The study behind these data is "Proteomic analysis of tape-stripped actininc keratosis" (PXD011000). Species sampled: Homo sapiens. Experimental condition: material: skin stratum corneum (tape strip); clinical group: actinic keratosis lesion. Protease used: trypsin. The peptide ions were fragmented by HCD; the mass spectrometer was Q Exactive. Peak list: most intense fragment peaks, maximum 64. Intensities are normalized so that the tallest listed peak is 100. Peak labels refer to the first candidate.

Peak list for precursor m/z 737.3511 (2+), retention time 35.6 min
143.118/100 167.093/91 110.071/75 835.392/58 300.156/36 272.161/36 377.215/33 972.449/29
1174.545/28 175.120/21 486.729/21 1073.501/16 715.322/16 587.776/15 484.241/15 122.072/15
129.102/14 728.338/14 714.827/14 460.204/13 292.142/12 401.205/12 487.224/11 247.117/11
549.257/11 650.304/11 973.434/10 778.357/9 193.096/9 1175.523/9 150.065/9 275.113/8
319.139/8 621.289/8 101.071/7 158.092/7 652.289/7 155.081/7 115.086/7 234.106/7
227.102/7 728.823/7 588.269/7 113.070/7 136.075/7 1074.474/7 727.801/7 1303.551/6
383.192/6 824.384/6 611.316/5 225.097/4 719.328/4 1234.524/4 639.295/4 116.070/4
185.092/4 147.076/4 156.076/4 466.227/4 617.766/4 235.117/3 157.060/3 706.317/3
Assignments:
| m/z | ion |
|---|---|
| 175.120 | y1 |
| 377.215 | y3 |
| 549.257 | y5 |
| 650.304 | y6 |
| 778.357 | y7 |
| 835.392 | y8 |
| 972.449 | y9 |
| 486.729 | y9^2 |
| 1073.501 | y10 |
| 1174.545 | y11 |
| 587.776 | y11^2 |
| 652.289 | y12^2 |
| 300.156 | b2 |
| 401.205 | b3 |
| 824.384 | b7 |
| 158.092 | y1-NH3 |
| 383.192 | b3-H2O |
| 484.241 | b4-H2O |
| 621.289 | b5-H2O |
| 143.118 | a1 |
| 272.161 | a2 |
| 728.338 | parent-H2O^2 |
| 728.823 | parent-NH3^2 |
| 101.071 | imm. Q |
| 110.071 | imm. H |
Proposed sequence: (cam)-LETTHGQTGDTTR, probability 80%; LE(cam)TTHGQTGDTTR, probability 5%
From protein: Filaggrin-2 (FLG2, Q5D862)
Protein positions: 2294-2306